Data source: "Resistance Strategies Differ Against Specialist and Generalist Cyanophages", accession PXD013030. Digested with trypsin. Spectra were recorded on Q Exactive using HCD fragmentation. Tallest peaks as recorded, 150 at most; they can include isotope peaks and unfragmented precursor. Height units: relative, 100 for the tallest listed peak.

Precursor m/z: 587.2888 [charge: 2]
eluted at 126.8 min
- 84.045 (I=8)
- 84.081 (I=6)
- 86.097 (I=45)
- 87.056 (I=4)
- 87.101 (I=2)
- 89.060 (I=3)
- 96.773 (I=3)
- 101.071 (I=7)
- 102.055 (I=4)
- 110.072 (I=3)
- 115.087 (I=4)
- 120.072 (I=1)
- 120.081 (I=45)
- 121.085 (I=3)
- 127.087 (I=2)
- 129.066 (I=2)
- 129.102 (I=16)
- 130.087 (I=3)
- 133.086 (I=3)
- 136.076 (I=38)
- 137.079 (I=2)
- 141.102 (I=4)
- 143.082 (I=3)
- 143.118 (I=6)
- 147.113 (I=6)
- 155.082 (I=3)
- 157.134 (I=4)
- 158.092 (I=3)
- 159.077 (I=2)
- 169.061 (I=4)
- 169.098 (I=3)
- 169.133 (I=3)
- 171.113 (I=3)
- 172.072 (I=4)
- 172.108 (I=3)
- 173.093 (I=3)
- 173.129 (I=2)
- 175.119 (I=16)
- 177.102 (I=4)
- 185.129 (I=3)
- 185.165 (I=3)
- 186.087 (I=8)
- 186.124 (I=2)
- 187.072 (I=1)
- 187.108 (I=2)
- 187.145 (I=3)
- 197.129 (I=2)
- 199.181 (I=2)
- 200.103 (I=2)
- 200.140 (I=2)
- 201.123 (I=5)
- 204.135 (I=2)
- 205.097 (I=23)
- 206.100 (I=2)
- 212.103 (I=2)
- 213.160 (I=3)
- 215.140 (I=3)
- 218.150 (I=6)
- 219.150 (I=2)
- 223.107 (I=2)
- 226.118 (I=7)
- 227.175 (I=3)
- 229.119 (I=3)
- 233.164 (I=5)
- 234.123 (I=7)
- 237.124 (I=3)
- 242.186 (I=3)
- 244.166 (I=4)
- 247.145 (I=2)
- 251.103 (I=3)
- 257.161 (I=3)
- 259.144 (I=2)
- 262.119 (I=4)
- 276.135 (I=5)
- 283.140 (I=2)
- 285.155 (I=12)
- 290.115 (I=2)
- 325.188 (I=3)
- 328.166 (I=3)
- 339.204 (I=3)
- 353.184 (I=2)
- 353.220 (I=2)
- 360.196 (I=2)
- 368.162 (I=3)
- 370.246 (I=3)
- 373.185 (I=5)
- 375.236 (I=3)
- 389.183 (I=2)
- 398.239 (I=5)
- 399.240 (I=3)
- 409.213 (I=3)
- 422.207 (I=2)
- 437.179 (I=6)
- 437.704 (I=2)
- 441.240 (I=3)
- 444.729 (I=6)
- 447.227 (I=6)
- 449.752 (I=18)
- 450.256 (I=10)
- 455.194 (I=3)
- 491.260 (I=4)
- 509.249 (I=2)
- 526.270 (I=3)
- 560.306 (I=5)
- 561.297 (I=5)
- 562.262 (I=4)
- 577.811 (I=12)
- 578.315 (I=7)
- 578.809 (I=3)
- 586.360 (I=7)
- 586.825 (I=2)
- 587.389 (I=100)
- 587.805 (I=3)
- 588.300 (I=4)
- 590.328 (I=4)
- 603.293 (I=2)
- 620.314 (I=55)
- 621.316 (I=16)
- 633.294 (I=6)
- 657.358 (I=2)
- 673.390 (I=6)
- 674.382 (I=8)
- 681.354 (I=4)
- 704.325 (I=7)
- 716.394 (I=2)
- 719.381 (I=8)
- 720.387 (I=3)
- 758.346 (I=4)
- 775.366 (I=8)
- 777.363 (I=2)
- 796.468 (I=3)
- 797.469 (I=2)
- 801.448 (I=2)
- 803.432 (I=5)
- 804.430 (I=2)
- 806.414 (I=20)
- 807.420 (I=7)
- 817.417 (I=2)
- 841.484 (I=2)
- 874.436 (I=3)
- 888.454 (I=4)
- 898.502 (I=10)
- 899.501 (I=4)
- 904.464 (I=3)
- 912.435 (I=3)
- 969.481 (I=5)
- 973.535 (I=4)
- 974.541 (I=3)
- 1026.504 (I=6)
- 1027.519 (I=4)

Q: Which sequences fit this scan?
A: FGYSVPNAYR
Match confidence: 99%

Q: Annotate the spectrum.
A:
620.31	y5
120.08	immonium F
136.08	immonium Y
205.10	b2
806.41	y7
621.32	y5 13C
175.12	y1
719.38	y6
807.42	y7 13C
633.29	b6-18
1026.50	y9
437.18	b4-18
969.48	y8
87.06	immonium N
177.10	a2
455.19	b4
368.16	b3
409.21	y3
720.39	y6 13C
121.09	immonium F 13C
158.09	y1-17
603.29	y5-17
137.08	immonium Y 13C
283.14	PNA internal
206.10	b2 13C
360.20	y6^2
Likely interfering peptide: M(+15.99)KTPLTEAVAAADSQGR (3+), giving y4 447.23, y5 562.26, y8 775.37, b7 817.42, y9 874.44, b8 888.45